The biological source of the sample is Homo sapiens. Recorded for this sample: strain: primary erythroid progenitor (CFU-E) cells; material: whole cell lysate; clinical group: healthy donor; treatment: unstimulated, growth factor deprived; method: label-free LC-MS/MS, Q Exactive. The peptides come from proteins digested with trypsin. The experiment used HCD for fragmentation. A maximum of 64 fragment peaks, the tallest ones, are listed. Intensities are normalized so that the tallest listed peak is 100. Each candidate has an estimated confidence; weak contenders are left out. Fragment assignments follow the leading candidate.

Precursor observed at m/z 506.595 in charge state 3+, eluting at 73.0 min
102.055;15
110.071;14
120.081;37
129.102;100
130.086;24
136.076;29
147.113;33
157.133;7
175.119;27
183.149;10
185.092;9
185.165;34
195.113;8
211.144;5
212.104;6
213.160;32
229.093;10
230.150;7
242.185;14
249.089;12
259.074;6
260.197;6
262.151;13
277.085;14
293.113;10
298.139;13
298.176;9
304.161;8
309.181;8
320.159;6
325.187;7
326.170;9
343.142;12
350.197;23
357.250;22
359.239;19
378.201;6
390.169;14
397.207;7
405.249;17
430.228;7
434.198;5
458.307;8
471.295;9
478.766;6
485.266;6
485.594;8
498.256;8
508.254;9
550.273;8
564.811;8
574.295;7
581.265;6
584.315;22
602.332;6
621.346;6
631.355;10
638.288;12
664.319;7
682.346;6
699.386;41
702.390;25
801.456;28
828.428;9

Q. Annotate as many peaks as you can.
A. 147.113 y(1) +K; 260.197 y(2) +I; 357.250 y(3) +P; 471.295 y(4) +N; 602.332 y(5) +M; 699.386 y(6) +P; 350.197 y(6)++; 828.428 y(7) +E; 478.766 y(8)++ +K; 564.811 y(10)++ +AT; 621.346 y(11)++ +I; 277.085 b(2) +M[Oxidation]E; 390.169 b(3) +I; 581.265 b(10)++; 129.102 y(1)-H2O; 130.086 y(1)-NH3; 242.185 y(2)-H2O; 259.074 b(2)-H2O; 326.170 b(3)-CH4SO; 397.207 b(4)-CH4SO; 498.256 b(5)-CH4SO; 249.089 a(2); 485.266 parent-CH4SO+++; 325.187 int. NPI; 343.142 int. PMN; 430.228 int. ATKE; 102.055 immonium E

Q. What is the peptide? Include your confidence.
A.
1. M[Oxidation]EIATKEPMNPIK (prob. 99%)

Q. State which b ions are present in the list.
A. b2, b3 and b10.

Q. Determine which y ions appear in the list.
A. y1, y2, y3, y4, y5, y6, y7, y8, y10 and y11.

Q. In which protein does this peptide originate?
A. Inorganic pyrophosphatase 2, mitochondrial (PPA2, Q9H2U2), residues 106 to 118.